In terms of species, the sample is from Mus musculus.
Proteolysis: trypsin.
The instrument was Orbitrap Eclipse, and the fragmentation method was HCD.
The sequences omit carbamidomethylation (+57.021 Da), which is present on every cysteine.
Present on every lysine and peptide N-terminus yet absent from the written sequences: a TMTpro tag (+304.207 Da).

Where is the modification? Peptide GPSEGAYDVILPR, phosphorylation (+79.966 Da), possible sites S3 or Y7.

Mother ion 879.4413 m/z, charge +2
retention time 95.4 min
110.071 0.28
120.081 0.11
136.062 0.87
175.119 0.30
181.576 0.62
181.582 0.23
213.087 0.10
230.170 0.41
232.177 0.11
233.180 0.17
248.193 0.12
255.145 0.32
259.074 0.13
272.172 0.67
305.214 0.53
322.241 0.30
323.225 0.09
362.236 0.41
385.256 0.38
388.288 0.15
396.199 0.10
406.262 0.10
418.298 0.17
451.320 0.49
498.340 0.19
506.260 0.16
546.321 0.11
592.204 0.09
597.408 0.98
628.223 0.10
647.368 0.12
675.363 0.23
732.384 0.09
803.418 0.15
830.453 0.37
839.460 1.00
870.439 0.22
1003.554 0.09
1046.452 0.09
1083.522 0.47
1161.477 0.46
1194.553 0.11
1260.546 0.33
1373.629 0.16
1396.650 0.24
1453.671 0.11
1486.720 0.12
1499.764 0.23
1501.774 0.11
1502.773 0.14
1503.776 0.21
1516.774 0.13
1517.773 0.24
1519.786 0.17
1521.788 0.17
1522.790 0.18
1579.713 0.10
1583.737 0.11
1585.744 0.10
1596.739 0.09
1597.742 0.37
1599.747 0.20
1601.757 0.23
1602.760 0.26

The modification sits at Y7, so the peptide is GPSEGAY[+79.9663]DVILPR. Supporting ion data: b4 at 675.363, b6 at 803.418 and y9 at 1083.522. Fit: Y7, not S3.

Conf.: 0.99
Peaks accounted for: {"y1": 175.119, "y2-17": 255.145, "y2": 272.172, "intact tag": 305.214, "b1": 362.236, "y3": 385.256, "y4": 498.340, "b3": 546.321, "y5": 597.408, "a4": 647.368, "b4": 675.363, "b5": 732.384, "b6": 803.418, "precursor-98^2+": 830.453, "precursor-18^2+": 870.439, "b7": 1046.452, "y9": 1083.522, "b8": 1161.477, "y10-18": 1194.553, "b9": 1260.546, "b10": 1373.629, "y12": 1396.650, "b11": 1486.720}